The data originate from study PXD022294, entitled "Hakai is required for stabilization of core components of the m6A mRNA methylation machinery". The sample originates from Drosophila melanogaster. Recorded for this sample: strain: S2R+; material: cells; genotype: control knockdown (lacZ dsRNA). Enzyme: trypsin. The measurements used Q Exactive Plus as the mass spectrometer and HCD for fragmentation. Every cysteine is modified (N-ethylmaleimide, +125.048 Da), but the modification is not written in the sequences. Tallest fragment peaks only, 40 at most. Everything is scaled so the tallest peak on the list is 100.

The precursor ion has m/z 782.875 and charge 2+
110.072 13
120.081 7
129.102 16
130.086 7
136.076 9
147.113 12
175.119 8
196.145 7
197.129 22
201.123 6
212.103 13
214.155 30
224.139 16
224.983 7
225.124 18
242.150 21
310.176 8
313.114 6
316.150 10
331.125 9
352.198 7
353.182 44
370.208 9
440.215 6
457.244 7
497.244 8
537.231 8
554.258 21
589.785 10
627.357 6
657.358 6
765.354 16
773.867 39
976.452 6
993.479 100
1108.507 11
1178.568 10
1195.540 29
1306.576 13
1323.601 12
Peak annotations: 147.113 is y(1), 310.176 is y(2), 993.479 is y(8), 497.244 is y(8)^2, 1195.540 is y(10), 1323.601 is y(11), 242.150 is b(2), 370.208 is b(3), 457.244 is b(4), 1108.507 is b(10), 129.102 is y(1)-H2O, 130.086 is y(1)-NH3, 1306.576 is y(11)-NH3, 224.139 is b(2)-H2O, 225.124 is b(2)-NH3, 352.198 is b(3)-H2O, 353.182 is b(3)-NH3, 440.215 is b(4)-NH3, 554.258 is b(5)-H2O, 765.354 is b(7)-H2O, 976.452 is b(9)-H2O, 214.155 is a(2), 773.867 is parent-H2O^2, 212.103 is internal-PN, 313.114 is internal-QSD-H2O, 331.125 is internal-QSD, 120.081 is immonium F, 136.076 is immonium Y
Possible sequences: {"QLQSDPNPNNFYK": "very high"}
PTMs: none
Theoretical neutral mass: 1563.7318 Da
Matched intensity: 82%
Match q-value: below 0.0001
Measured neutral mass: 1563.735 Da
Residues whose order the peaks leave open: Q1-L2, P6-N10